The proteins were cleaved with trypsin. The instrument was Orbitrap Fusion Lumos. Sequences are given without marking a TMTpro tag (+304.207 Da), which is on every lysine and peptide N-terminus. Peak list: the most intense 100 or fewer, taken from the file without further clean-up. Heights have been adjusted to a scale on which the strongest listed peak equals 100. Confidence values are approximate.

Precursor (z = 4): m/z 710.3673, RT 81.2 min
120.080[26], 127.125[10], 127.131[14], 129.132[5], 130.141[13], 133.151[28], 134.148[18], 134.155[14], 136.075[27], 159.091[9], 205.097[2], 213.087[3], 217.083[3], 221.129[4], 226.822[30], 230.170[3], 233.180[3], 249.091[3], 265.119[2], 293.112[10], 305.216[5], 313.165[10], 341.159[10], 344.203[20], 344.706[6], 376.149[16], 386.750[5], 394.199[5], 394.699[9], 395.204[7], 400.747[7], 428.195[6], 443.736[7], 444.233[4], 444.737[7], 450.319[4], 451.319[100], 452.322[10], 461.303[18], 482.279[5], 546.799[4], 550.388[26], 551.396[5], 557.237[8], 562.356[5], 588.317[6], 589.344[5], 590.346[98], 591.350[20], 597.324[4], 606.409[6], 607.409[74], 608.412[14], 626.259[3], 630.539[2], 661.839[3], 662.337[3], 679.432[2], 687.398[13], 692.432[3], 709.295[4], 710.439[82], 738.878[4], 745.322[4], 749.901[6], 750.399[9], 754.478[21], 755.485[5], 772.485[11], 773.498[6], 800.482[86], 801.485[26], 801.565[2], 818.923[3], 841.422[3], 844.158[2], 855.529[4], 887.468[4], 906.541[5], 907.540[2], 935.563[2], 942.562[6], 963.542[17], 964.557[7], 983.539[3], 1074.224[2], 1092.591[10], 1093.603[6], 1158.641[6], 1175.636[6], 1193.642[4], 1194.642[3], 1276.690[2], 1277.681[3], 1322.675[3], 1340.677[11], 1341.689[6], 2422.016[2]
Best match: GVEPIYETM(+15.99)PGWSESTFGVK, 99%
PTMs: oxidation on M9
Formula: C117[13C]14H198N24[15N]4O39S
Calculated monoisotopic mass: 2837.4443 Da
Precursor mass error: -1.5 ppm
Matched intensity: 71%
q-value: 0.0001
Measured neutral mass: 2837.440 Da
Annotation: 120.080 imm. F | 127.125 reporter ion | 127.131 reporter ion | 129.132 reporter ion | 130.141 reporter ion | 133.151 reporter ion | 134.148 reporter ion | 134.155 reporter ion | 136.075 imm. Y | 159.091 imm. W | 205.097 internal-FG | 217.083 internal-SE | 249.091 internal-TM(+15.99) | 265.119 internal-YE-CO | 293.112 internal-YE | 305.216 intact tag | 341.159 internal-PGW | 428.195 internal-PGWS | 451.319 y1 | 452.322 y1 M+1 | 461.303 b2 | 550.388 y2 | 551.396 y2 M+1 | 557.237 internal-PGWSE | 562.356 a3 | 590.346 b3 | 591.350 b3 M+1 | 607.409 y3 | 608.412 y3 M+1 | 687.398 b4 | 749.901 y11²⁺ | 750.399 y11²⁺ M+1 | 754.478 y4 | 755.485 y4 M+1 | 772.485 a5 | 800.482 b5 | 801.485 b5 M+1 | 855.529 y5 | 942.562 y6 | 963.542 b6 | 1092.591 b7 | 1093.603 b7 M+1 | 1158.641 y8 | 1175.636 b8-H2O | 1193.642 b8 | 1194.642 b8 M+1 | 1322.675 b9-H2O | 1340.677 b9 | 1341.689 b9 M+1